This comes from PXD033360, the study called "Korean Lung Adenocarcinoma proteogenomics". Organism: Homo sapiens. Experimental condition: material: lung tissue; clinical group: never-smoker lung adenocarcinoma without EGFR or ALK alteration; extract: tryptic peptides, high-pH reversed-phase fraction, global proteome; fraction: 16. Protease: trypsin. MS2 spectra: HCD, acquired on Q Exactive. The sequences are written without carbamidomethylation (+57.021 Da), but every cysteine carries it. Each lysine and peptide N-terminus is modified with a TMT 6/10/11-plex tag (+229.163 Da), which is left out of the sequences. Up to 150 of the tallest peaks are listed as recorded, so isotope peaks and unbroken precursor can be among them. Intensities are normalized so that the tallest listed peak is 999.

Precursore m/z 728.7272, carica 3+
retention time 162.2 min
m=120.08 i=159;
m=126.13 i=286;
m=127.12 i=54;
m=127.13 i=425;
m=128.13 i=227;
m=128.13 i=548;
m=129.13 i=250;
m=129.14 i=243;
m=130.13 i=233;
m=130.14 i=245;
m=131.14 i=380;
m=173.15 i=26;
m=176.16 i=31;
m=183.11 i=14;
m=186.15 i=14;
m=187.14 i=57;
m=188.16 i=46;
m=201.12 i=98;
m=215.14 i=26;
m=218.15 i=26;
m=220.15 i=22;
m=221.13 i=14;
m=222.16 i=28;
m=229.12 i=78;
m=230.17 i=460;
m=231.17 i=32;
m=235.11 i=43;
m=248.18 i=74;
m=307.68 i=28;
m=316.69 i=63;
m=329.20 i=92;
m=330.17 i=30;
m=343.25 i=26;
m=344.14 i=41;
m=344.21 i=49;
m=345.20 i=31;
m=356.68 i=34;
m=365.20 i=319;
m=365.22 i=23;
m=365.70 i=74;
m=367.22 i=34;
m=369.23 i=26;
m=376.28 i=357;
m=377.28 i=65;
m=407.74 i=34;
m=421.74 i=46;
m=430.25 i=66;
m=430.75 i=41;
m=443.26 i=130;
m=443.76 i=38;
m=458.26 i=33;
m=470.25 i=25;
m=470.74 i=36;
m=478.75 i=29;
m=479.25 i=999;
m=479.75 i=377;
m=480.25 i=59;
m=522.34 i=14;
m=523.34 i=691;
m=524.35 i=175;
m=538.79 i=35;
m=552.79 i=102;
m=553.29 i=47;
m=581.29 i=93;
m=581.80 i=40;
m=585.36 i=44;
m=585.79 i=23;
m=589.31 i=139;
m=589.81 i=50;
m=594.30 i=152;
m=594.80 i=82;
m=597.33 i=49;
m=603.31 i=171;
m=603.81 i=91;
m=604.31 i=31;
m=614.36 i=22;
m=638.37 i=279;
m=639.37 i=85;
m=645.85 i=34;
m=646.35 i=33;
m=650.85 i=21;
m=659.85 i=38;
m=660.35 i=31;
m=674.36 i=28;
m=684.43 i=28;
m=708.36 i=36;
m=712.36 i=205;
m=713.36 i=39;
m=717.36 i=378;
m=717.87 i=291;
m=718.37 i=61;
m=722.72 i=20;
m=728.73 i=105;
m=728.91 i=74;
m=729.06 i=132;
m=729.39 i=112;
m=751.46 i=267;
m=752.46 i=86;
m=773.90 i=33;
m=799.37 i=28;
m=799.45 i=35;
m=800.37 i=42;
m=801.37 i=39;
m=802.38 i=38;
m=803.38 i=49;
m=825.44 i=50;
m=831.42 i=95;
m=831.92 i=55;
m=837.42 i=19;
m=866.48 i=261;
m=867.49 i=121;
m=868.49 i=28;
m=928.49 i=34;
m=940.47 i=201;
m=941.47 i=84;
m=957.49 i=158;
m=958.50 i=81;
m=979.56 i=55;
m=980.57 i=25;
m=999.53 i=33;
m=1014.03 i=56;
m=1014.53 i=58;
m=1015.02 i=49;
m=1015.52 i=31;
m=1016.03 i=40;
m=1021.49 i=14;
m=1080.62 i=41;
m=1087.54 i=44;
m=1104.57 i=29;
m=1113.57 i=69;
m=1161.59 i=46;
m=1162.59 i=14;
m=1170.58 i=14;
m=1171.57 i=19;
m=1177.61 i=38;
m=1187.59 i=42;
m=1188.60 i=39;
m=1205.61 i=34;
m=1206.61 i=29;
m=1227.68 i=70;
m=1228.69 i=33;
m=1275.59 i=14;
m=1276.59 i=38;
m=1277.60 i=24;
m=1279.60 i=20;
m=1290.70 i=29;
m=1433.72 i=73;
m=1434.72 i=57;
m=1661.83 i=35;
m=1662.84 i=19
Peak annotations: y1 +K = 376.28; y2 +F = 523.34; y3 +D = 638.37; y4 +L = 751.46; y5 +D = 866.48; y6 +I = 979.56; y7 +T = 1080.62; y8 +F = 1227.68; b1 +N = 344.21; b2 +N = 458.26; b3 +R = 614.36; b3²⁺ = 307.68; b4²⁺ +D = 365.20; b5²⁺ +L = 421.74; b6 +D = 957.49; b6²⁺ = 479.25; b7 +F = 1104.57; b7²⁺ = 552.79; b8 +T = 1205.61; b8²⁺ = 603.31; b9²⁺ +I = 659.85; b10 +D = 1433.72; b10²⁺ = 717.36; b11²⁺ +L = 773.90; b12 +D = 1661.83; b12²⁺ = 831.42; b3-NH3 = 597.33; b4-NH3 = 712.36; b4-NH3²⁺ = 356.68; b5-NH3 = 825.44; b6-NH3 = 940.47; b6-H2O²⁺ = 470.25; b6-NH3²⁺ = 470.74; b7-NH3 = 1087.54; b8-H2O = 1187.59; b8-H2O²⁺ = 594.30; b9-H2O²⁺ = 650.85; b10-H2O²⁺ = 708.36; a8 = 1177.61; precursor-H2O³⁺ = 722.72; precursor³⁺ = 728.73; internal-TI-CO = 187.14; internal-DL-CO = 201.12; internal-TI = 215.14; internal-DL = 229.12; internal-TID = 330.17; internal-DLD = 344.14; immonium F = 120.08; intact tag = 230.17; reporter = 126.13; reporter = 127.12; reporter = 127.13; reporter = 128.13; reporter = 128.13; reporter = 129.13; reporter = 129.14; reporter = 130.13; reporter = 130.14; reporter = 131.14; intact tag iso1 = 231.17; b4²⁺ iso1 = 365.70; y1 iso1 = 377.28; b6²⁺ iso1 = 479.75; b6²⁺ iso2 = 480.25; y2 iso1 = 524.35; b7²⁺ iso1 = 553.29; b8-H2O²⁺ iso1 = 594.80; b8²⁺ iso1 = 603.81; b8²⁺ iso2 = 604.31; y3 iso1 = 639.37; b9²⁺ iso1 = 660.35; b4-NH3 iso1 = 713.36; b10²⁺ iso1 = 717.87; b10²⁺ iso2 = 718.37; precursor³⁺ iso1 = 729.06; y4 iso1 = 752.46; b12²⁺ iso1 = 831.92; y5 iso1 = 867.49; y5 iso2 = 868.49; b6-NH3 iso1 = 941.47; b6 iso1 = 958.50; y6 iso1 = 980.57; b8-H2O iso1 = 1188.60; b8 iso1 = 1206.61; y8 iso1 = 1228.69; b10 iso1 = 1434.72; b12 iso1 = 1662.84
Match: NNRDLDFTIDLDFK
Match probability: 99%
PTMs: only the fixed ones
Elemental formula: C92[13C]8H156N22[15N]2O30
Mass error: -1.4 ppm
Intensity explained: 82%
Bond coverage: 13 of 13
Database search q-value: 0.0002
Protein match: Protein arginine N-methyltransferase 1 (PRMT1, Q99873)
Location: 343-356
Protein's organism: Homo sapiens
Precursor neutral mass: 2183.160 Da
Order taken from the database: none